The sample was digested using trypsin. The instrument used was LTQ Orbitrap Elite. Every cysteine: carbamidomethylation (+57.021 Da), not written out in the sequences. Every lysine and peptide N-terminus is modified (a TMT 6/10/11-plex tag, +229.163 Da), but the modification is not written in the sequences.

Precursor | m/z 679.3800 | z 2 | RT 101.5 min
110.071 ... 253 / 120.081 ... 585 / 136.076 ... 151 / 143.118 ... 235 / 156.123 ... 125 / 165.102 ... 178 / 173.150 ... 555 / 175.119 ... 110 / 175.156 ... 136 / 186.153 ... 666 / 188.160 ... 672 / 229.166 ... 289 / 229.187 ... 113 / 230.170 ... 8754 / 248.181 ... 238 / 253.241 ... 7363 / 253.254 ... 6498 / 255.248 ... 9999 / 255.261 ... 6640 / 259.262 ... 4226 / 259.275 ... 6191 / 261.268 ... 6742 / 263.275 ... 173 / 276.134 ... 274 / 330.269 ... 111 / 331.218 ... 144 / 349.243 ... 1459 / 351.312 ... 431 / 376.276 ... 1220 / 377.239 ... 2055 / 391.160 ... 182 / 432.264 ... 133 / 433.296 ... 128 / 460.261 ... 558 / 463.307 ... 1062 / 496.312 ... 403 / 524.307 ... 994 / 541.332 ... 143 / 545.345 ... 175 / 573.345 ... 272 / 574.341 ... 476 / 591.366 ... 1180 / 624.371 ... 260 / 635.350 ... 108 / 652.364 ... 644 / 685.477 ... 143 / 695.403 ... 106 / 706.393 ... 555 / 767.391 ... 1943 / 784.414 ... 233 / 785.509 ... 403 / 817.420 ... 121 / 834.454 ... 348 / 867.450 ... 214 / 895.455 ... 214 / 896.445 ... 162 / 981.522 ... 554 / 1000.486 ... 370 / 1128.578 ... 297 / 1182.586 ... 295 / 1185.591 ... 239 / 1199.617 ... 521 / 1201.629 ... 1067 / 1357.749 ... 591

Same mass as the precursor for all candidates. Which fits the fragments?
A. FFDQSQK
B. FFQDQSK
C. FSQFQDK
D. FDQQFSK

FFQDQSK, labeled B. Matched b and y ions per candidate: 7 for A, 11 for B, 4 for C and 5 for D.

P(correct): 0.99
Fragment matches: y1 at 376.28, y2 at 463.31, y3 at 591.37, y4 at 706.39, y5 at 834.45, y6 at 981.52, b1 at 377.24, b2 at 524.31, b3 at 652.36, b4 at 767.39, b5 at 895.46, y3-NH3 at 574.34, y5-NH3 at 817.42, a1 at 349.24, a2 at 496.31, a3 at 624.37, a5 at 867.45, prec at 1357.75, Imm-F at 120.08, tag ion at 230.17